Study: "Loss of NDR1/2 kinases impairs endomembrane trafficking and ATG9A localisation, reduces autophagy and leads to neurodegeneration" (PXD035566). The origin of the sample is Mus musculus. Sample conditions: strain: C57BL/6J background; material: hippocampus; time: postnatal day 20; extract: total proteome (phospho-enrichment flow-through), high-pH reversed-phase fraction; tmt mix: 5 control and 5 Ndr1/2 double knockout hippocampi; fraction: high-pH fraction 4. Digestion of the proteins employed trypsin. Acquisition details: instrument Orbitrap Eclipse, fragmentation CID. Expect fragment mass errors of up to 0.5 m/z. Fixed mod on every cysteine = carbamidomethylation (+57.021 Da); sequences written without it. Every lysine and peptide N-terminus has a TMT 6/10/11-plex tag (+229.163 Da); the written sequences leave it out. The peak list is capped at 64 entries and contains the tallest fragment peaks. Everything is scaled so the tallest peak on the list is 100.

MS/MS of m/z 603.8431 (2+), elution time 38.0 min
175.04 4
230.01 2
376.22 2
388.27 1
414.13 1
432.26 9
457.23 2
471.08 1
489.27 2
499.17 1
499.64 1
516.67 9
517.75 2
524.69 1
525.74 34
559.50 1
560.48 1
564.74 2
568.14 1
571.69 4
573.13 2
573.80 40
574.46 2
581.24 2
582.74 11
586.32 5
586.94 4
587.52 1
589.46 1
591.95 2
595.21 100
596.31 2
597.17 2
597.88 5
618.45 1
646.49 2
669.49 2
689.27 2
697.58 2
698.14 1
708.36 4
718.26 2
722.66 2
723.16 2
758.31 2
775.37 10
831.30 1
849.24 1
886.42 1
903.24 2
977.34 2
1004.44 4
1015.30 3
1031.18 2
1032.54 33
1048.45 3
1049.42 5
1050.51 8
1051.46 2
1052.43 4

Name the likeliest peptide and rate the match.
LRFEQER
P(correct): 90%

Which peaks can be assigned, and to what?
y1 (175.04) | y3 (432.26) | b6^2 (516.67) | p-H2O^2 (595.21) | y5 (708.36) | b4-NH3 (758.31) | b4 (775.37) | a6 (1004.44) | b6 (1032.54)

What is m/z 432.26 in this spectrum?
The signal at m/z 432.26 is annotated y3: the last 3 residues (QER), charge 1+.

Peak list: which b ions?
b4 and b6.